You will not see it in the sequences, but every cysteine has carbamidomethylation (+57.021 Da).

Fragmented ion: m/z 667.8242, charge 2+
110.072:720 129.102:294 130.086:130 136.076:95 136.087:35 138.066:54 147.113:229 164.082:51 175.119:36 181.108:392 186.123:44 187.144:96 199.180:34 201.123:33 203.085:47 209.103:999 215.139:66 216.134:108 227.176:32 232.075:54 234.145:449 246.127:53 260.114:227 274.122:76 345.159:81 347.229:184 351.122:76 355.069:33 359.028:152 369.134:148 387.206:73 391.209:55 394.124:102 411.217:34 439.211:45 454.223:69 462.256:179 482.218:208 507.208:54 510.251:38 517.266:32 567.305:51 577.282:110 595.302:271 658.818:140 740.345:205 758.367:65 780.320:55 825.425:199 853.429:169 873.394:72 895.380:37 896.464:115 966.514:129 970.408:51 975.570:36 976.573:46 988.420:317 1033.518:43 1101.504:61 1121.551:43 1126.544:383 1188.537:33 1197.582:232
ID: HACIIYDDLSK
How sure: confident, 99%
Calculated monoisotopic mass: 1333.6336 Da
Error: +0.2 ppm
Intensity explained: 82%
Cleavages seen: 10 of 10
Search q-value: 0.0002
Protein: ATP synthase subunit alpha (A0A0F7SX45)
Protein positions: 297-307
Neutral mass: 1333.634 Da
Order not shown by the fragments: none
Labelled peaks: b2 at 209.103 | imm H at 110.072 | y2 at 234.145 | a2 at 181.108 | y9 at 1126.544 | b8 at 988.420 | y1-H2O at 129.102 | b5 at 595.302 | y10 at 1197.582 | y1 at 147.113 | b4 at 482.218 | y6 at 740.345 | y3 at 347.229 | y4 at 462.256 | y7 at 853.429 | b3 at 369.134 | precursor-H2O 2+ at 658.818 | y1-NH3 at 130.086 | y8 at 966.514 | y5 at 577.282 | y2-H2O at 216.134 | internal-YDD at 394.124 | imm Y at 136.076 | internal-ACI at 345.159 | internal-CI at 274.122 | b3-H2O at 351.122 | internal-CII at 387.206 | b7 at 873.394 | a4 at 454.223 | b6 at 758.367 | b9 at 1101.504 | internal-IYDD at 507.208 | internal-AC at 232.075 | internal-CI-CO at 246.127 | a5 at 567.305 | b8-H2O at 970.408 | internal-II-CO at 199.180 | b10 at 1188.537 | internal-LS at 201.123 | internal-II at 227.176

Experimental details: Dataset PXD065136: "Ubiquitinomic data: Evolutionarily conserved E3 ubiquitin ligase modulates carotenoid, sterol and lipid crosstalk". organism=Phaffia rhodozyma. Conditions of this sample: strain: CBS 6938; material: cells; time: 12 h culture; extract: K-ε-GG ubiquitin remnant peptide enrichment. Peptides were generated by digestion with trypsin. For these measurements the instrument was Q Exactive HF-X and fragmentation was done by HCD.